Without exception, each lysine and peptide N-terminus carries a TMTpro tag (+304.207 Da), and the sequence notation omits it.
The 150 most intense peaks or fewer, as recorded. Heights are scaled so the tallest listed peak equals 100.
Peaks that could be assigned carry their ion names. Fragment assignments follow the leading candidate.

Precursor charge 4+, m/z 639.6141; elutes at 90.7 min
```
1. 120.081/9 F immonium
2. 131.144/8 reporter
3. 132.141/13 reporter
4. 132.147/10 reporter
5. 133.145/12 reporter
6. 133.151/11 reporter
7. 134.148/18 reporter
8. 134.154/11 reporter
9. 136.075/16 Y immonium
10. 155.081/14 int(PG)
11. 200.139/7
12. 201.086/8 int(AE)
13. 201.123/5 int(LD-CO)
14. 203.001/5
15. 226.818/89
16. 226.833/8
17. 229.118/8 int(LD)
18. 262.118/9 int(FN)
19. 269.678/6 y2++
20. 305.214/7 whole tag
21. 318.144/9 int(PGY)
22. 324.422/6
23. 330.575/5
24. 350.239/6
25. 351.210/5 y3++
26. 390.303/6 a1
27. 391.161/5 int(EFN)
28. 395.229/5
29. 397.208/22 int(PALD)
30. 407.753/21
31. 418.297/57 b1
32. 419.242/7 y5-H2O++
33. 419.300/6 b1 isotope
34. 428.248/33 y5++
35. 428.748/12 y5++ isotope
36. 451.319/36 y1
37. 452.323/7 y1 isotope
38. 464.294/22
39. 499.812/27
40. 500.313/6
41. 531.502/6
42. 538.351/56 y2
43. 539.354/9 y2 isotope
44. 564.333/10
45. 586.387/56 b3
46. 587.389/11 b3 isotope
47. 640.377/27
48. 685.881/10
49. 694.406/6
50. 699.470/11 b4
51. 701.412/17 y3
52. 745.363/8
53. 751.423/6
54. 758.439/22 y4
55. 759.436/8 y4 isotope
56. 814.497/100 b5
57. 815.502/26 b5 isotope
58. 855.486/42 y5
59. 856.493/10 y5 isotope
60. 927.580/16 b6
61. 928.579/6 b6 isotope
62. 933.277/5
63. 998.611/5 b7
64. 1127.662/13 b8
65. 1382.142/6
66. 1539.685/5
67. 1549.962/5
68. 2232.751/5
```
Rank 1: LPALDLAEFNIAGAPGYSK
Certainty: 99%
Modifications: only the fixed ones
Formula: C106[13C]14H189N23[15N]4O33
Monoisotopic mass: 2554.4292 Da
Bond coverage: 12 of 18
Observed mass: 2554.427 Da
Order taken from the database: P2-A3, F9-A14

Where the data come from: Digested with trypsin. Spectrometer: Orbitrap Fusion Lumos.